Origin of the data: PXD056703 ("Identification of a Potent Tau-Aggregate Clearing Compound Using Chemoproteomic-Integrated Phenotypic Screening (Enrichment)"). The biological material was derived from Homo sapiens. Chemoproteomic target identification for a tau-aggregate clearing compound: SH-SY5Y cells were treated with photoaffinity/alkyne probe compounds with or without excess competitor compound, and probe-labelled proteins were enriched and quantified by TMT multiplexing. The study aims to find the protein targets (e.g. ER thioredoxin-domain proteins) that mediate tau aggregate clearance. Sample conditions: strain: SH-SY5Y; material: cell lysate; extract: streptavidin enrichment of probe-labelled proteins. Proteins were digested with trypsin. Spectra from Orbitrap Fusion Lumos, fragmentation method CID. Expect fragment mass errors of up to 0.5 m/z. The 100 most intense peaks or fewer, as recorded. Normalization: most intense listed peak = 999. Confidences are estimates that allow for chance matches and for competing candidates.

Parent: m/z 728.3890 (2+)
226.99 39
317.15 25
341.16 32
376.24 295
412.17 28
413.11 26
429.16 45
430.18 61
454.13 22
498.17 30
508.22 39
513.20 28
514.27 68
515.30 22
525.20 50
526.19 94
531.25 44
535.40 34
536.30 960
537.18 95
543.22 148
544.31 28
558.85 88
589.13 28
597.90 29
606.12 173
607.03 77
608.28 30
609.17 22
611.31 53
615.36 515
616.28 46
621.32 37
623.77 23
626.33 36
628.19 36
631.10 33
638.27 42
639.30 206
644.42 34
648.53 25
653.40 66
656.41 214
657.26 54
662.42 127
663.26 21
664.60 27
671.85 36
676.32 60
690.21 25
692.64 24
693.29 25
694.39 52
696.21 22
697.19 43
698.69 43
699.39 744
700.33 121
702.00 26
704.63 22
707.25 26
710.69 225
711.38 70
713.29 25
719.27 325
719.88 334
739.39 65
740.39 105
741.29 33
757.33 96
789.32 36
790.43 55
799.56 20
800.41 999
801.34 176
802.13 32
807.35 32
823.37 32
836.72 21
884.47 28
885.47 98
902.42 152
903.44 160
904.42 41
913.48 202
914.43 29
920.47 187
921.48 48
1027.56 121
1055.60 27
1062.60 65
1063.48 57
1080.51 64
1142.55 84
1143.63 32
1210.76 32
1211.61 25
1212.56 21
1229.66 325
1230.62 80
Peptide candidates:
- IISDNLTYC[Carbamidomethyl]K[TMT6plex], 0.99
Calculated monoisotopic mass: 1454.7642 Da
Precursor mass error: -0.5 ppm
Intensity explained: 69%
Backbone bonds with an ion: 8 of 9
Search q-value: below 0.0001
Protein's organism: Homo sapiens
Fragment annotation:
mz,ion
800.41,y4
536.30,y2
699.39,y3
615.36,y8++
1229.66,y8
719.27,p-H2O++
376.24,y1
656.41,b6
639.30,b6-NH3
913.48,y5
920.47,b8
801.34,y4 M+1
903.44,b8-NH3
902.42,b8-H2O
543.22,b5
1027.56,y6
700.33,y3 M+1
740.39,b7-NH3
757.33,b7
537.18,y2 M+1
526.19,b5-NH3
1142.55,y7
1230.62,y8 M+1
739.39,b7-H2O
1080.51,b9
657.26,b6 M+1
525.20,b5-H2O
921.48,b8 M+1
429.16,b4
638.27,b6-H2O
904.42,b8-NH3 M+1
741.29,b7-NH3 M+1
1143.63,y7 M+1
914.43,y5 M+1
544.31,b5 M+1